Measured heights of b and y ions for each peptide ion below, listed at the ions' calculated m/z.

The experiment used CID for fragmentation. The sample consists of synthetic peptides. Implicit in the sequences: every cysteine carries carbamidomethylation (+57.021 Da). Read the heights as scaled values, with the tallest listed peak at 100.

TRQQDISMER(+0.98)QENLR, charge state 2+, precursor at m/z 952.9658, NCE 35
mass=402.246, height=2 (y3)
mass=514.273, height=2 (b4)
mass=531.289, height=2 (y4)
mass=629.300, height=36 (b5)
mass=659.347, height=10 (y5)
mass=742.384, height=2 (b6)
mass=816.432, height=5 (y6)
mass=945.475, height=100 (y7)
mass=1089.499, height=9 (b9)
mass=1163.547, height=1 (y9)
mass=1276.631, height=11 (y10)
mass=1374.643, height=1 (b11)
mass=1503.686, height=2 (b12)
mass=1617.729, height=1 (b13)

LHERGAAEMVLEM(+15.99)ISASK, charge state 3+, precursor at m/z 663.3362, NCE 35
mass=234.145, height=9 (y2)
mass=251.150, height=3 (b2)
mass=305.182, height=20 (y3)
mass=368.198, height=3 (b7²⁺)
mass=380.193, height=1 (b3)
mass=391.192, height=1 (y7²⁺)
mass=392.214, height=28 (y4)
mass=432.720, height=13 (b8²⁺)
mass=447.734, height=12 (y8²⁺)
mass=497.268, height=9 (y9²⁺)
mass=498.240, height=64 (b9²⁺)
mass=505.298, height=11 (y5)
mass=536.294, height=1 (b4)
mass=547.774, height=100 (b10²⁺)
mass=562.788, height=5 (y10²⁺)
mass=604.316, height=66 (b11²⁺)
mass=627.309, height=6 (y11²⁺)
mass=652.333, height=23 (y6)
mass=668.838, height=2 (b12²⁺)
mass=735.390, height=2 (b7)
mass=742.355, height=33 (b13²⁺)
mass=781.376, height=53 (y7)
mass=798.897, height=54 (b14²⁺)
mass=804.908, height=1 (y15²⁺)
mass=842.413, height=61 (b15²⁺)
mass=864.432, height=11 (b8)
mass=869.429, height=30 (y16²⁺)
mass=877.932, height=36 (b16²⁺)
mass=894.460, height=68 (y8)
mass=921.448, height=34 (b17²⁺)
mass=937.959, height=3 (y17²⁺)
mass=993.529, height=12 (y9)
mass=995.473, height=14 (b9)
mass=1094.541, height=13 (b10)
mass=1124.569, height=2 (y10)
mass=1207.625, height=4 (b11)

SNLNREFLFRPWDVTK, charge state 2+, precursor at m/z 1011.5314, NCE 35
mass=315.166, height=6 (b3)
mass=347.229, height=58 (y3)
mass=429.209, height=5 (b4)
mass=462.256, height=13 (y4)
mass=581.324, height=3 (y9²⁺)
mass=648.335, height=4 (y5)
mass=714.353, height=6 (b6)
mass=719.380, height=1 (y11²⁺)
mass=745.388, height=100 (y6)
mass=838.421, height=3 (b13²⁺)
mass=854.452, height=14 (y13²⁺)
mass=861.421, height=2 (b7)
mass=887.955, height=11 (b14²⁺)
mass=901.489, height=97 (y7)
mass=910.994, height=21 (y14²⁺)
mass=938.479, height=15 (b15²⁺)
mass=968.015, height=15 (y15²⁺)
mass=974.505, height=5 (b8)
mass=1048.557, height=35 (y8)
mass=1121.574, height=9 (b9)
mass=1161.641, height=53 (y9)
mass=1277.675, height=81 (b10)
mass=1308.710, height=55 (y10)
mass=1374.728, height=1 (b11)
mass=1437.753, height=39 (y11)
mass=1560.807, height=13 (b12)
mass=1675.834, height=85 (b13)
mass=1707.897, height=1 (y13)
mass=1774.902, height=27 (b14)
mass=1875.950, height=4 (b15)

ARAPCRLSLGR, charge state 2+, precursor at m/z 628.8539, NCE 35
mass=228.146, height=10 (b2)
mass=232.140, height=22 (y2)
mass=345.224, height=29 (y3)
mass=456.745, height=12 (b8²⁺)
mass=513.287, height=26 (b9²⁺)
mass=515.285, height=2 (y9²⁺)
mass=545.341, height=85 (y5)
mass=556.266, height=3 (b5)
mass=712.367, height=100 (b6)
mass=912.483, height=66 (b8)
mass=1025.567, height=61 (b9)

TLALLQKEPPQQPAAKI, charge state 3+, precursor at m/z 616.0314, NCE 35
mass=215.139, height=7 (b2)
mass=260.197, height=7 (y2)
mass=286.176, height=9 (b3)
mass=331.234, height=1 (y3)
mass=399.260, height=7 (b4)
mass=426.751, height=3 (y8²⁺)
mass=449.274, height=11 (b8²⁺)
mass=475.277, height=68 (y9²⁺)
mass=497.800, height=5 (b9²⁺)
mass=499.324, height=12 (y5)
mass=512.344, height=10 (b5)
mass=539.798, height=6 (y10²⁺)
mass=546.327, height=3 (b10²⁺)
mass=603.846, height=10 (y11²⁺)
mass=610.356, height=2 (b11²⁺)
mass=627.382, height=2 (y6)
mass=640.403, height=4 (b6)
mass=667.875, height=33 (y12²⁺)
mass=674.385, height=13 (b12²⁺)
mass=724.417, height=43 (y13²⁺)
mass=755.441, height=2 (y7)
mass=758.430, height=4 (b14²⁺)
mass=768.498, height=4 (b7)
mass=780.959, height=21 (y14²⁺)
mass=793.949, height=42 (b15²⁺)
mass=816.478, height=100 (y15²⁺)
mass=852.494, height=5 (y8)
mass=857.996, height=12 (b16²⁺)
mass=897.540, height=26 (b8)
mass=949.547, height=6 (y9)
mass=1219.704, height=2 (b11)
mass=1347.763, height=1 (b12)

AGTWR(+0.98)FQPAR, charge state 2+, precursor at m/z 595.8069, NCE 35
mass=175.119, height=4 (y1)
mass=246.156, height=2 (y2)
mass=343.209, height=100 (y3)
mass=388.214, height=5 (y6²⁺)
mass=416.193, height=8 (b4)
mass=471.267, height=33 (y4)
mass=473.233, height=3 (b8²⁺)
mass=481.254, height=17 (y7²⁺)
mass=531.778, height=15 (y8²⁺)
mass=560.288, height=2 (y9²⁺)
mass=573.278, height=18 (b5)
mass=618.336, height=54 (y5)
mass=720.346, height=9 (b6)
mass=775.421, height=21 (y6)
mass=848.405, height=40 (b7)
mass=961.500, height=3 (y7)
mass=1016.495, height=10 (b9)
mass=1062.548, height=1 (y8)

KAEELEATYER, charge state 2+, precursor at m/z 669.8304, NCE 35
mass=200.139, height=4 (b2)
mass=286.158, height=3 (b5²⁺)
mass=304.162, height=6 (y2)
mass=329.182, height=10 (b3)
mass=350.679, height=1 (b6²⁺)
mass=384.680, height=1 (y6²⁺)
mass=386.198, height=1 (b7²⁺)
mass=441.222, height=6 (y7²⁺)
mass=458.225, height=7 (b4)
mass=467.225, height=11 (y3)
mass=505.743, height=3 (y8²⁺)
mass=518.253, height=4 (b9²⁺)
mass=568.273, height=29 (y4)
mass=570.264, height=4 (y9²⁺)
mass=571.309, height=18 (b5)
mass=605.783, height=9 (y10²⁺)
mass=639.310, height=76 (y5)
mass=700.351, height=19 (b6)
mass=768.352, height=63 (y6)
mass=771.388, height=10 (b7)
mass=872.436, height=11 (b8)
mass=881.436, height=63 (y7)
mass=1010.479, height=45 (y8)
mass=1035.499, height=5 (b9)
mass=1139.521, height=68 (y9)
mass=1164.542, height=14 (b10)
mass=1210.559, height=100 (y10)

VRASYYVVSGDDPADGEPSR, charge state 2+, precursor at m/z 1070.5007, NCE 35
mass=359.204, height=8 (y3)
mass=545.268, height=43 (y5)
mass=660.295, height=1 (y6)
mass=798.370, height=2 (b15²⁺)
mass=828.385, height=100 (y8)
mass=943.412, height=16 (y9)
mass=1025.542, height=1 (b9)
mass=1115.460, height=1 (y11)
mass=1197.590, height=25 (b11)
mass=1202.492, height=2 (y12)
mass=1301.560, height=3 (y13)
mass=1312.617, height=88 (b12)
mass=1595.734, height=28 (b15)
mass=1781.798, height=5 (b17)

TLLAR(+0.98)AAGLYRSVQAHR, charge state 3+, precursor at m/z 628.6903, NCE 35
mass=215.139, height=7 (b2)
mass=256.140, height=4 (y4²⁺)
mass=278.676, height=8 (b5²⁺)
mass=305.675, height=5 (y5²⁺)
mass=312.178, height=12 (y2)
mass=314.195, height=1 (b6²⁺)
mass=328.223, height=3 (b3)
mass=349.191, height=31 (y6²⁺)
mass=349.713, height=2 (b7²⁺)
mass=378.224, height=3 (b8²⁺)
mass=383.215, height=19 (y3)
mass=399.260, height=2 (b4)
mass=427.241, height=7 (y7²⁺)
mass=434.766, height=5 (b9²⁺)
mass=508.773, height=5 (y8²⁺)
mass=511.274, height=44 (y4)
mass=516.298, height=8 (b10²⁺)
mass=556.345, height=10 (b5)
mass=565.315, height=14 (y9²⁺)
mass=593.826, height=9 (y10²⁺)
mass=610.342, height=100 (y5)
mass=637.864, height=5 (b12²⁺)
mass=664.863, height=6 (y12²⁺)
mass=687.399, height=5 (b13²⁺)
mass=697.374, height=89 (y6)
mass=698.420, height=31 (b7)
mass=743.405, height=9 (y13²⁺)
mass=751.428, height=9 (b14²⁺)
mass=755.441, height=9 (b8)
mass=778.924, height=7 (y14²⁺)
mass=786.946, height=11 (b15²⁺)
mass=835.466, height=48 (y15²⁺)
mass=853.475, height=4 (y7)
mass=855.476, height=32 (b16²⁺)
mass=868.525, height=22 (b9)
mass=892.008, height=4 (y16²⁺)
mass=1031.588, height=13 (b10)
mass=1187.690, height=3 (b11)
mass=1274.722, height=1 (b12)
mass=1572.886, height=1 (b15)

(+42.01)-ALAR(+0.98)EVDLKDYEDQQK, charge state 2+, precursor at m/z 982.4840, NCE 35
mass=298.176, height=17 (b3)
mass=403.230, height=26 (y3)
mass=455.261, height=5 (b4)
mass=456.245, height=1 (b8²⁺)
mass=518.257, height=27 (y4)
mass=527.246, height=1 (y8²⁺)
mass=577.806, height=1 (b10²⁺)
mass=583.788, height=2 (y9²⁺)
mass=584.304, height=20 (b5)
mass=641.302, height=2 (y10²⁺)
mass=647.299, height=15 (y5)
mass=659.338, height=1 (b11²⁺)
mass=683.372, height=14 (b6)
mass=690.836, height=4 (y11²⁺)
mass=723.859, height=2 (b12²⁺)
mass=755.357, height=62 (y12²⁺)
mass=781.373, height=10 (b13²⁺)
mass=798.399, height=11 (b7)
mass=810.363, height=64 (y6)
mass=833.900, height=7 (y13²⁺)
mass=845.402, height=3 (b14²⁺)
mass=869.418, height=9 (y14²⁺)
mass=909.431, height=9 (b15²⁺)
mass=911.483, height=12 (b8)
mass=925.390, height=71 (y7)
mass=925.960, height=32 (y15²⁺)
mass=1039.578, height=2 (b9)
mass=1053.485, height=48 (y8)
mass=1154.605, height=22 (b10)
mass=1166.569, height=100 (y9)
mass=1281.596, height=60 (y10)
mass=1317.668, height=7 (b11)
mass=1380.664, height=37 (y11)
mass=1446.711, height=14 (b12)
mass=1509.707, height=85 (y12)
mass=1561.738, height=29 (b13)
mass=1666.792, height=2 (y13)
mass=1689.797, height=3 (b14)
mass=1817.855, height=3 (b15)

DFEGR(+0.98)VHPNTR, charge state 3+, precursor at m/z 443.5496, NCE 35
mass=175.119, height=1 (y1)
mass=263.103, height=17 (b2)
mass=312.664, height=2 (y5²⁺)
mass=362.198, height=6 (y6²⁺)
mass=392.145, height=6 (b3)
mass=469.252, height=36 (y8²⁺)
mass=470.220, height=12 (b8²⁺)
mass=487.262, height=1 (y4)
mass=533.773, height=100 (y9²⁺)

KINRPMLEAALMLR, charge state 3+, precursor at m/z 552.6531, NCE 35
mass=175.119, height=3 (y1)
mass=266.667, height=1 (y4²⁺)
mass=288.203, height=5 (y2)
mass=402.226, height=1 (y7²⁺)
mass=419.243, height=14 (y3)
mass=427.257, height=4 (b7²⁺)
mass=458.768, height=2 (y8²⁺)
mass=491.779, height=10 (b8²⁺)
mass=512.330, height=3 (b4)
mass=524.288, height=16 (y9²⁺)
mass=527.297, height=11 (b9²⁺)
mass=532.328, height=29 (y4)
mass=562.816, height=8 (b10²⁺)
mass=572.815, height=3 (y10²⁺)
mass=603.365, height=18 (y5)
mass=609.383, height=2 (b5)
mass=619.358, height=6 (b11²⁺)
mass=674.402, height=20 (y6)
mass=684.878, height=8 (b12²⁺)
mass=707.887, height=65 (y12²⁺)
mass=740.424, height=3 (b6)
mass=741.420, height=7 (b13²⁺)
mass=764.429, height=100 (y13²⁺)
mass=803.444, height=9 (y7)
mass=853.508, height=3 (b7)
mass=916.528, height=3 (y8)
mass=982.550, height=2 (b8)
mass=1144.622, height=2 (y10)

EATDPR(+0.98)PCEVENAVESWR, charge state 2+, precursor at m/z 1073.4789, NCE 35
mass=361.198, height=2 (y2)
mass=417.162, height=2 (b4)
mass=448.230, height=10 (y3)
mass=577.273, height=15 (y4)
mass=578.751, height=3 (b10²⁺)
mass=609.791, height=25 (y10²⁺)
mass=671.299, height=7 (b6)
mass=676.341, height=9 (y5)
mass=738.333, height=11 (y12²⁺)
mass=747.378, height=4 (y6)
mass=861.421, height=10 (y7)
mass=865.402, height=63 (y14²⁺)
mass=922.915, height=9 (y15²⁺)
mass=928.383, height=2 (b8)
mass=973.439, height=3 (y16²⁺)
mass=990.464, height=15 (y8)
mass=1008.958, height=1 (y17²⁺)
mass=1057.426, height=3 (b9)
mass=1089.532, height=9 (y9)
mass=1156.494, height=2 (b10)
mass=1218.575, height=4 (y10)
mass=1285.536, height=2 (b11)
mass=1378.606, height=1 (y11)
mass=1470.617, height=2 (b13)
mass=1475.658, height=100 (y12)
mass=1569.685, height=3 (b14)
mass=1698.728, height=3 (b15)
mass=1729.796, height=2 (y14)
mass=1971.839, height=1 (b17)